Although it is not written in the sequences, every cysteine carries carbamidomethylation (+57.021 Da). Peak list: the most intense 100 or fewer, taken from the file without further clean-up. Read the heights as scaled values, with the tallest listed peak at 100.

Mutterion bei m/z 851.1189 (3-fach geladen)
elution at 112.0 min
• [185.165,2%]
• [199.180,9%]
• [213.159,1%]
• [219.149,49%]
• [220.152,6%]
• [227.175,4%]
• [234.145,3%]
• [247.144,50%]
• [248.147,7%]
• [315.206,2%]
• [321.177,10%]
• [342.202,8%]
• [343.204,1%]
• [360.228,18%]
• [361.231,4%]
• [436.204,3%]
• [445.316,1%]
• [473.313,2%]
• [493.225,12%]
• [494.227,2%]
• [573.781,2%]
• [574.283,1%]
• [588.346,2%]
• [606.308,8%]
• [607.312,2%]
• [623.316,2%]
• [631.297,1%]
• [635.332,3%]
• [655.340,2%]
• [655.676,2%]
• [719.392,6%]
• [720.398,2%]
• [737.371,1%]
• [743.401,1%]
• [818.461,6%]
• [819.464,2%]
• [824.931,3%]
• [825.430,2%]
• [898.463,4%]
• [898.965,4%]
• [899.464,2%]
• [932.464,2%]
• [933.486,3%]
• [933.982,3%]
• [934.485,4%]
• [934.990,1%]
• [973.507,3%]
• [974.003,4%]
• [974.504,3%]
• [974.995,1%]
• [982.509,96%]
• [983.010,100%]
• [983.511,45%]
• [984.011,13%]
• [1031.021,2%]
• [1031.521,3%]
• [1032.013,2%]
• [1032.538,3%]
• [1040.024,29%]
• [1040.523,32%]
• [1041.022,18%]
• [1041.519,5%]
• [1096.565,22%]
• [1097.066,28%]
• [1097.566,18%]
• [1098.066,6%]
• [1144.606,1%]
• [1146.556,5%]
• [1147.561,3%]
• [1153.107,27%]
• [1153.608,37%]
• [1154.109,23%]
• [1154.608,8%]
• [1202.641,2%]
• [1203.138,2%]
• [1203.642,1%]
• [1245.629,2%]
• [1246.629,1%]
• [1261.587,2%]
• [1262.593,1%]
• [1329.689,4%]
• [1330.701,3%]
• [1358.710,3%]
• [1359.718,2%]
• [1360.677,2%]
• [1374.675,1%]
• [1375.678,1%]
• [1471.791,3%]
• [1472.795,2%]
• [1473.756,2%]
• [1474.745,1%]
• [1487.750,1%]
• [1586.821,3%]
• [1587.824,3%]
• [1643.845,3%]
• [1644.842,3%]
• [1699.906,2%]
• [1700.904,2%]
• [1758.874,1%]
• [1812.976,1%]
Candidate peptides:
1. FVIIDPAFYRPAEVDVLLGDSSK: high
PTMs: none | Mass error: -0.8 ppm | Explained intensity: 90% | Bond coverage: 17 of 22 | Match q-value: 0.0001 | From protein: GDP-mannose 4,6-dehydratase (gmd, A0A3G8M7U0) | Protein positions: 272-294 | Precursor neutral mass: 2550.335 Da
Fragment assignments:
234.145	y2
321.177	y3
436.204	y4
493.225	y5
606.308	y6
719.392	y7
818.461	y8
933.486	y9
1329.689	y13
743.401	y14²⁺
824.931	y15²⁺
898.463	y16²⁺
982.509	y18²⁺
1040.024	y19²⁺
1096.565	y20²⁺
1153.107	y21²⁺
1202.641	y22²⁺
247.144	b2
360.228	b3
473.313	b4
974.003	y18-NH3²⁺
1031.021	y19-H2O²⁺
219.149	a2
445.316	a4
185.165	internal VI-CO
199.180	internal II-CO
213.159	internal VI
227.175	internal II
342.202	internal IID
635.332	internal PAFYR
220.152	a2 13C
248.147	b2 13C
343.204	internal IID 13C
361.231	b3 13C
494.227	y5 13C
607.312	y6 13C
720.398	y7 13C
819.464	y8 13C
825.430	y15²⁺ 13C
898.965	y16²⁺ 13C
899.464	y16²⁺ 13C2
974.504	y18-NH3²⁺ 13C
983.010	y18²⁺ 13C
983.511	y18²⁺ 13C2
984.011	y18²⁺ 13C3
1031.521	y19-H2O²⁺ 13C
1040.523	y19²⁺ 13C
1041.022	y19²⁺ 13C2
1041.519	y19²⁺ 13C3
1097.066	y20²⁺ 13C
1097.566	y20²⁺ 13C2
1098.066	y20²⁺ 13C3
1153.608	y21²⁺ 13C
1154.109	y21²⁺ 13C2
1154.608	y21²⁺ 13C3
1203.138	y22²⁺ 13C
1203.642	y22²⁺ 13C2
1330.701	y13 13C

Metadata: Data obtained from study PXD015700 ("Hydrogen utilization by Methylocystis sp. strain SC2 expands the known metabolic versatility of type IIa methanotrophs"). This sample is of Methylocystis hydrogenophila origin. Cell pellets lysed by sonication in 2% sodium deoxycholate with TCEP at 95 °C, alkylated with iodoacetamide, digested with LysC and trypsin, SDC removed with TFA, C18 desalted; label-free LC-MS/MS on Q Exactive. Sample conditions: strain: SC2; material: cells. Digest: trypsin. Tandem mass spectra were obtained on Q Exactive.